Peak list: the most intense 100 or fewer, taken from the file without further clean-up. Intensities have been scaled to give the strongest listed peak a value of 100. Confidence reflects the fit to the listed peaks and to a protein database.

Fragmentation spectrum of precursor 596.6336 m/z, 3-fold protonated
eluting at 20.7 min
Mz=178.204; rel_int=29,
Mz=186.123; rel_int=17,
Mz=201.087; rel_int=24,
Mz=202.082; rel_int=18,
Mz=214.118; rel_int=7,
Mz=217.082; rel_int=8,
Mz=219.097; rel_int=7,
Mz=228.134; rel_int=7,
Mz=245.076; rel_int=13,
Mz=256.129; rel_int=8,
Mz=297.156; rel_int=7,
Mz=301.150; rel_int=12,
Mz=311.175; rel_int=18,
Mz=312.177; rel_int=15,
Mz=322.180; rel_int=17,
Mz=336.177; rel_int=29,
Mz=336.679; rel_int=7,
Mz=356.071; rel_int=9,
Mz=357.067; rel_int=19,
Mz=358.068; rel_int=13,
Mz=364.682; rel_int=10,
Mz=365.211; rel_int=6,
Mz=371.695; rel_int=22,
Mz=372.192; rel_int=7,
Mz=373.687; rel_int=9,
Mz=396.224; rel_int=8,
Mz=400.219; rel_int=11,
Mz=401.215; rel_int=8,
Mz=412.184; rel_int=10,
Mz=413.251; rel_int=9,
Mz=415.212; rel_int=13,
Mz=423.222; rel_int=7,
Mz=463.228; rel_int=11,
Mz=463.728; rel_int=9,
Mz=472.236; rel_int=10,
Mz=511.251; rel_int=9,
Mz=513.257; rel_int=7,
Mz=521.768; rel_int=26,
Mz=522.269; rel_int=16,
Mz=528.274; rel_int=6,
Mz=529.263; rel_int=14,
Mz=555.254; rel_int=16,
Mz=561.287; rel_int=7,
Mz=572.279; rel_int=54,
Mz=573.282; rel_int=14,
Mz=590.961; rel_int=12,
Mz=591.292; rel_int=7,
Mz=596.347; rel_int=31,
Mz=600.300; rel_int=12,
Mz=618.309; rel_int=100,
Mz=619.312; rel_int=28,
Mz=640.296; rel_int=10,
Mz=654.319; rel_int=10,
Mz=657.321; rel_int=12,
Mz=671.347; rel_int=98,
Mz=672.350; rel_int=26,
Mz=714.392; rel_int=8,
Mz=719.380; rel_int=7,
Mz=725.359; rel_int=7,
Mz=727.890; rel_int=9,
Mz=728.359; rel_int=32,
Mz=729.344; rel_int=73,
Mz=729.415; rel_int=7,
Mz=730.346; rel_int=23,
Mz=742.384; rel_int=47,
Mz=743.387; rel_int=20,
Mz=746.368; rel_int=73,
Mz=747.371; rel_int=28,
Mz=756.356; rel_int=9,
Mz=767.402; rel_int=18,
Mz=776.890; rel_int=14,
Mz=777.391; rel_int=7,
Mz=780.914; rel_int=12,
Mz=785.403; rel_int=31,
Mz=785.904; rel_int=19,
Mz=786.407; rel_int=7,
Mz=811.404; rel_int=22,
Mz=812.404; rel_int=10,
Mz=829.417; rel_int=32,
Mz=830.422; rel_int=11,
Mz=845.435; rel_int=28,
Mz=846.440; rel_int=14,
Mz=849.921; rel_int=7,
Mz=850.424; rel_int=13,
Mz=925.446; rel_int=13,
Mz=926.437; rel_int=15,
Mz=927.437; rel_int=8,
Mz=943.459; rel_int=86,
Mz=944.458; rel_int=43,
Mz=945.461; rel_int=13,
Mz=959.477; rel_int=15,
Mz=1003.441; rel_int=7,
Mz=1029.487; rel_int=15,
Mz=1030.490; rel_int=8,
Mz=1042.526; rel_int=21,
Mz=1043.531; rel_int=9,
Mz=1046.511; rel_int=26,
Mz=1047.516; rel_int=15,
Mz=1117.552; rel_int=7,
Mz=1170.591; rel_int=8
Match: KSNAGNVASNVQGKVDEA
Reliability: near certain
PTMs: none
Elemental formula: C72H122N24O29
Monoisotopic mass: 1786.8810 Da
From protein: Uncharacterized protein (LOC112281944, A9RJU4)
Protein positions: 222-239
Neutral mass: 1786.879 Da
Residues whose order the peaks leave open: K1-A4, G5-N6, K14-V15
Assignments: y2 +EA 219.097; y5 +KVD 561.287; y6 +G 618.309; y7 +Q 746.368; y7(2+) 373.687; y8 +V 845.435; y8(2+) 423.222; y9 +N 959.477; y10 +S 1046.511; y11 +A 1117.552; b4 401.215; b6 +GN 572.279; b7 +V 671.347; b7(2+) 336.177; b8 +A 742.384; b8(2+) 371.695; b9 +S 829.417; b9(2+) 415.212; b10 +N 943.459; b10(2+) 472.236; b11 +V 1042.526; b11(2+) 521.768; b12 +Q 1170.591; b15(2+) +GKV 727.890; b16(2+) +D 785.403; b17(2+) +E 849.921; y2-18 201.087; y6-18 600.300; y7-18 728.359; y7-17 729.344; y7-18(2+) 364.682; y10-17 1029.487; y13-17(2+) 657.321; b6-17 555.254; b7-17 654.319; b8-17 725.359; b9-18 811.404; b10-18 925.446; b10-17 926.437; b10-18(2+) 463.228; b11-17(2+) 513.257; b15-17(2+) 719.380; b16-17(2+) 776.890; a8 714.392; p-17(3+) 590.961; internal GK 186.123; internal SN 202.082; internal NV 214.118; internal DE-28 217.082; internal VQ 228.134; internal DE 245.076; internal SNV 301.150; internal GKVD 400.219; internal VQGK 413.251; b7(2+)+i 336.679; b10-18(2+)+i 463.728; b11(2+)+i 522.269; b6+i 573.282; p-17(3+)+i 591.292; y6+i 619.312; b7+i 672.350; y7-17+i 730.346; b8+i 743.387; y7+i 747.371; b16-17(2+)+i 777.391; b16(2+)+i 785.904; b16(2+)+2i 786.407; b9-18+i 812.404; b9+i 830.422; y8+i 846.440; b17(2+)+i 850.424; b10-17+i 927.437; b10+i 944.458; b10+2i 945.461; y10-17+i 1030.490; b11+i 1043.531; y10+i 1047.516

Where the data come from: The sample was obtained from Physcomitrium patens. Experimental condition: material: gametophore; extract: endogenous peptides. The samples were not digested with a protease. Spectra were recorded on Q Exactive HF using HCD fragmentation.